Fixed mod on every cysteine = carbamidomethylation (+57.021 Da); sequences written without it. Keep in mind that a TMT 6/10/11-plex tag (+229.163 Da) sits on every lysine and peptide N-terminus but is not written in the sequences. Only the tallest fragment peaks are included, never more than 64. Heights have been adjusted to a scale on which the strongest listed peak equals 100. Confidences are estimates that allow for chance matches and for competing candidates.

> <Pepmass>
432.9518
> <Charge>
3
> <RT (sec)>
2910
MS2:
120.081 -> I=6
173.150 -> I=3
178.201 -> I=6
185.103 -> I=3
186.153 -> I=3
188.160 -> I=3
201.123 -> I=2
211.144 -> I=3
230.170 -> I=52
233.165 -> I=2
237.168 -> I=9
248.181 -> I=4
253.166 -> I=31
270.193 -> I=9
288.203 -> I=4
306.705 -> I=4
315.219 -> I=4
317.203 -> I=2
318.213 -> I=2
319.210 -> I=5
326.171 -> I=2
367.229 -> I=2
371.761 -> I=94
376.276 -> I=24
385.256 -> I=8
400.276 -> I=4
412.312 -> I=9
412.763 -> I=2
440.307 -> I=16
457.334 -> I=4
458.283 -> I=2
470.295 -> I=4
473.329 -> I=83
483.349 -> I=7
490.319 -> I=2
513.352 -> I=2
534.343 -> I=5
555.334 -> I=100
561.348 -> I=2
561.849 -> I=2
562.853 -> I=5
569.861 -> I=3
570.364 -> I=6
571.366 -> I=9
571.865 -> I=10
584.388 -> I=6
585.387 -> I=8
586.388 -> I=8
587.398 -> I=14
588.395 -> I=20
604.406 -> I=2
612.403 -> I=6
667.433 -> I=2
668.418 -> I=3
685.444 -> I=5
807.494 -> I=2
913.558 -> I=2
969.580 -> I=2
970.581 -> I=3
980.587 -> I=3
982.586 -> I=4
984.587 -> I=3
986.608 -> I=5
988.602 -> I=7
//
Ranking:
#1 PLDLRPK (0.95)
Modified residues: only the fixed ones; Calculated monoisotopic mass: 1295.8331 Da; Mass error: +0.4 ppm; Share of listed intensity explained: 62%; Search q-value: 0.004; From protein: Large ribosomal subunit protein uL29 (Rpl35, Q6ZWV7); Residues: 80-86; Organism: Mus musculus; Precursor neutral mass: 1295.834 Da; Residues the ladder does not order: P1-L2
Fragment matches:
| m/z | ion |
|---|---|
| 230.17 | whole tag |
| 237.17 | y2^2+ |
| 270.19 | LR internal |
| 306.71 | y3-NH3^2+ |
| 315.22 | y3^2+ |
| 371.76 | y4^2+ |
| 376.28 | y1 |
| 412.31 | a2 |
| 412.76 | b5^2+ |
| 440.31 | b2 |
| 473.33 | y2 |
| 555.33 | b3 |
| 612.40 | y3-NH3 |
| 668.42 | b4 |
| 807.49 | b5-NH3 |

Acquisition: organism=Mus musculus. Conditions of this sample: run type: fraction series; material: liver; genotype: Hlcs floxed; time: 24 h fasted; tmt mix: eGFP-injected control and iCre-injected Hlcs liver knockout; fraction: 11. The proteins underwent trypsin digestion. Measured on Orbitrap Fusion Lumos (HCD).